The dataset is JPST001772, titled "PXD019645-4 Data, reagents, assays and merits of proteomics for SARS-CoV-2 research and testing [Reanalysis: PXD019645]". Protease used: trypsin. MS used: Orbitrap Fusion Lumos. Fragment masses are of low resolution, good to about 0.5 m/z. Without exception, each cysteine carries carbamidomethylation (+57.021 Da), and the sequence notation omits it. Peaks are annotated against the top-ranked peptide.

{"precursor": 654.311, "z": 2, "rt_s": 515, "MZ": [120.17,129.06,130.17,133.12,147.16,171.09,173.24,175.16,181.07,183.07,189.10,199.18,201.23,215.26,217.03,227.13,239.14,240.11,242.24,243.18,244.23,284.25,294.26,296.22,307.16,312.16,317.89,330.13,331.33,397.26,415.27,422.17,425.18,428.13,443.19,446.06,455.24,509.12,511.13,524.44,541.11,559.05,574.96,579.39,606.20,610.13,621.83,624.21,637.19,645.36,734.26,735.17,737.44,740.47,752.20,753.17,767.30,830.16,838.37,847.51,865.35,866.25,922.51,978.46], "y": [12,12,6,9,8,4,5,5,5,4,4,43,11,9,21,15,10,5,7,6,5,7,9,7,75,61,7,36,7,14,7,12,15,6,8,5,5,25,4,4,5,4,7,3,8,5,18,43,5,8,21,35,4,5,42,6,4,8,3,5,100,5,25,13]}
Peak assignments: 129.06 is y1-H2O, 147.16 is y1, 189.10 is a2, 199.18 is b2-H2O, 217.03 is b2, 307.16 is y2, 312.16 is b3-H2O, 330.13 is b3, 415.27 is a4, 422.17 is y3, 425.18 is b4-H2O, 443.19 is b4, 509.12 is y4, 606.20 is y5-H2O, 624.21 is y5, 645.36 is parent-H2O++, 734.26 is y6-H2O, 752.20 is y6, 753.17 is y6 M+1, 865.35 is y7, 866.25 is y7 M+1, 978.46 is y8
Proposed peptides:
1. ESLLLQDSDCK (prob. 0.99)
PTMs: only the fixed ones
Matched intensity: 64%
Backbone bonds with an ion: 9 of 10